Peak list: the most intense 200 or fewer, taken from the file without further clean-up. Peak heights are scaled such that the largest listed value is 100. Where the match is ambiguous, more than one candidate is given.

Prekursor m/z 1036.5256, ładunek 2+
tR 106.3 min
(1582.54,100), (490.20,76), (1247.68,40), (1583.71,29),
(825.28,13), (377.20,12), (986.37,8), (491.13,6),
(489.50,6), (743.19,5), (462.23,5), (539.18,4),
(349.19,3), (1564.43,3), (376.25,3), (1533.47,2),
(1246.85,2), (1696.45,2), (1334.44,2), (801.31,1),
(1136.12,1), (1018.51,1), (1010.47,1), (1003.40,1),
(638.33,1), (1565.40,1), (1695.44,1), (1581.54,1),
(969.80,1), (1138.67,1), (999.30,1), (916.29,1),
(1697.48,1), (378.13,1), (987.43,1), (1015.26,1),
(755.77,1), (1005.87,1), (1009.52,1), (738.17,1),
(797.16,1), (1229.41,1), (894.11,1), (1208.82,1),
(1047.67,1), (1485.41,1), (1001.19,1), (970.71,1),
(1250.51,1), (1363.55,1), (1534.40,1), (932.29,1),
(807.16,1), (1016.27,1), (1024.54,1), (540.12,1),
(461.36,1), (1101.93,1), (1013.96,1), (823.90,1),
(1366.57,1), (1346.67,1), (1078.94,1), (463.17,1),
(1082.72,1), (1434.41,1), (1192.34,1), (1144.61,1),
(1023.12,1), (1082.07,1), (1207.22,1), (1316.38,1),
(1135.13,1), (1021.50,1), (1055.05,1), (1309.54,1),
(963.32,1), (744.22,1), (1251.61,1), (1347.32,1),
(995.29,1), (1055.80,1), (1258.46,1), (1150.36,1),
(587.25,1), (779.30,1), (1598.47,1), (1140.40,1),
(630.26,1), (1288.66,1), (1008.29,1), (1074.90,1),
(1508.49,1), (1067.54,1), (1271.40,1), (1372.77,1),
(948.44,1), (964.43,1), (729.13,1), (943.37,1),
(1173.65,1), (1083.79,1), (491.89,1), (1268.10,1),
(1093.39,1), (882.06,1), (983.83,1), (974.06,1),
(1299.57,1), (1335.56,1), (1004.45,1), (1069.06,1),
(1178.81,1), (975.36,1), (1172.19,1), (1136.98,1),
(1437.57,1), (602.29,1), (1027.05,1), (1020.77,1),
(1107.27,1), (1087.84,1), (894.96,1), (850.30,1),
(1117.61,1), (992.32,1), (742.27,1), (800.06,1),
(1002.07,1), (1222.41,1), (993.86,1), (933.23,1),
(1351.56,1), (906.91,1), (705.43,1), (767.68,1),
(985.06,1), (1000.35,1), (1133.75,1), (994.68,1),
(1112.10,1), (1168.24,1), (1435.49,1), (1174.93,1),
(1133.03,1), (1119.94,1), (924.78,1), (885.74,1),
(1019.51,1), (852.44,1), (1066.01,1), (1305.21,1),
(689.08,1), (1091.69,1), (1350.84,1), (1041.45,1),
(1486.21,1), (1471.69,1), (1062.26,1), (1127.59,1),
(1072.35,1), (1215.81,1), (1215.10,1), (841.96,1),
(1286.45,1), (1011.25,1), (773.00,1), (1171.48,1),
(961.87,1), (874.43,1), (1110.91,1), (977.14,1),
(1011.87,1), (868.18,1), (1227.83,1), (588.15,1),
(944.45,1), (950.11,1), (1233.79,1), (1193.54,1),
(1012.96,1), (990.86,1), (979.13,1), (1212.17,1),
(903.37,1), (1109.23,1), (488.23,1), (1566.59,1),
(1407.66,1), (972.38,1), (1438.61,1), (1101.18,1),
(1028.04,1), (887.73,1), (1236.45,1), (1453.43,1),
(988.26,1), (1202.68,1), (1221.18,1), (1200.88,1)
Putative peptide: (tmt)-FIPC(triox)SPFSDYVYK(tmt)
Certainty: very likely
Modified residues: a TMT 6/10/11-plex tag on the N-terminus, trioxidation on C4 and a TMT 6/10/11-plex tag on K13 | Theoretical neutral mass: 2071.0378 Da | Precursor mass error: -0.6 ppm | Bonds covered: 7 of 12 | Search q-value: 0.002 | Neutral mass: 2071.037 Da | Order not fixed by the main ion series: P6-V11
Marked peaks: a1 (349.19), y1 (376.25), b1 (377.20), b1 iso1 (378.13), a2 (462.23), b2 (490.20), b2 iso1 (491.13), y2 (539.18), y2 iso1 (540.12), y10(2+) (743.19), b5 (825.28), y6-17 (986.37), y6-17 iso1 (987.43), y8 (1247.68), y9 (1334.44), y9 iso1 (1335.56), b11 (1533.47), b11 iso1 (1534.40), y11-18 (1564.43), y11-18 iso1 (1565.40), y11 (1582.54), y11 iso1 (1583.71), b12 (1696.45), b12 iso1 (1697.48)

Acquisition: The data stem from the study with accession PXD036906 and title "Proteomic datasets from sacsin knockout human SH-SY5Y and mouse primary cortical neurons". Species sampled: Mus musculus. The protein sample was treated with trypsin for digestion. How were the ions fragmented? By CID. Fragment masses are of low resolution, good to about 0.5 m/z.